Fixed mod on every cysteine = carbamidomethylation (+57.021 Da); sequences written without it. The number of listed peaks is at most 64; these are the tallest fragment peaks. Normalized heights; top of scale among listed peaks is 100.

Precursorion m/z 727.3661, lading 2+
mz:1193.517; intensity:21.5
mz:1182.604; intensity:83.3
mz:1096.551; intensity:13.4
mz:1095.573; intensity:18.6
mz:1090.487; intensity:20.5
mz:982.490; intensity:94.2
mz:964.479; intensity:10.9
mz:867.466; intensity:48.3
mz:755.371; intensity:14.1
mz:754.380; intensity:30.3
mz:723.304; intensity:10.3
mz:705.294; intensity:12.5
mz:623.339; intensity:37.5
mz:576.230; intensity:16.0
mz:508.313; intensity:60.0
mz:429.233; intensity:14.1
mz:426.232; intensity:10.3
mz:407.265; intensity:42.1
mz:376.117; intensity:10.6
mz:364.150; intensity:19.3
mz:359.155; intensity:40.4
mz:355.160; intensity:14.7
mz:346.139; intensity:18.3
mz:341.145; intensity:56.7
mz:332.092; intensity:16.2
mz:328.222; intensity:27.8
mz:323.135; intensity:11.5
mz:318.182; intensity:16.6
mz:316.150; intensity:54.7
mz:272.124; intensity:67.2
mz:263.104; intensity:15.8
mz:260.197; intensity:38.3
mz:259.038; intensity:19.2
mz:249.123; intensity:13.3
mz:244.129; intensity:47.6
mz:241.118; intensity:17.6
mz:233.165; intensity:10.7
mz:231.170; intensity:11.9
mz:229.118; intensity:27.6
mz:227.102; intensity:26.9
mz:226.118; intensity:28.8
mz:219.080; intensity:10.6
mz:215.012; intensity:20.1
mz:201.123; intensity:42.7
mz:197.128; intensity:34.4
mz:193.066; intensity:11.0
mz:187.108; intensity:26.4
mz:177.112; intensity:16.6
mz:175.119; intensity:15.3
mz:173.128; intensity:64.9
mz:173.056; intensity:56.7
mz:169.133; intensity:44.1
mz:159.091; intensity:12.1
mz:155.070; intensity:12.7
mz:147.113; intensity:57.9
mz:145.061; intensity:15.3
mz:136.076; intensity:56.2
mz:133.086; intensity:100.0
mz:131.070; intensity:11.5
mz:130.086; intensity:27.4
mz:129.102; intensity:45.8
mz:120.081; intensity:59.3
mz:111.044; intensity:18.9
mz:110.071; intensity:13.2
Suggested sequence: DGVSLDLMDTFLK
Match confidence: near certain, 99%
Lower-ranked matches: none
Modifications: none
Chemical formula: C64H104N14O22S
Theoretical neutral mass: 1452.7170 Da
Precursor error: +0.4 ppm
Cleavages seen: 11 of 12
Observed mass: 1452.718 Da
Order not fixed by the main ion series: D1-G2
Explained peaks:
imm(F)	120.081
y1-H2O+	129.102
y1-NH3+	130.086
a2+	145.061
y1+	147.113
b2+	173.056
int(SL-CO)	173.128
int(VS)	187.108
int(SL)	201.123
int(LD)	229.118
a3+	244.129
int(TF)	249.123
y2+	260.197
b3+	272.124
int(SLD)	316.150
b4-H2O+	341.145
int(DTF-H2O)	346.139
b4+	359.155
int(DTF)	364.150
y3+	407.265
int(SLDL)	429.233
y4+	508.313
y5+	623.339
y6+	754.380
y7+	867.466
y8-H2O+	964.479
y8+	982.490
y9+	1095.573
y10+	1182.604

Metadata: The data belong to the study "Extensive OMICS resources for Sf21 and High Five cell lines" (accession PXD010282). Organisms in this study: Spodoptera frugiperda and Trichoplusia ni. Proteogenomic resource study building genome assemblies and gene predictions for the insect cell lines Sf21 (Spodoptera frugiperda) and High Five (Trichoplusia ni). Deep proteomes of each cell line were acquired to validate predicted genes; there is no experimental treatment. The sample: strain: Sf21; material: cells; extract: tryptic peptides, high pH reversed-phase prefractionated; method: MaxQuant Andromeda peak list, HCD FTMS. The digest was prepared with trypsin. The software merged each recognised isotope cluster into one peak at charge 1.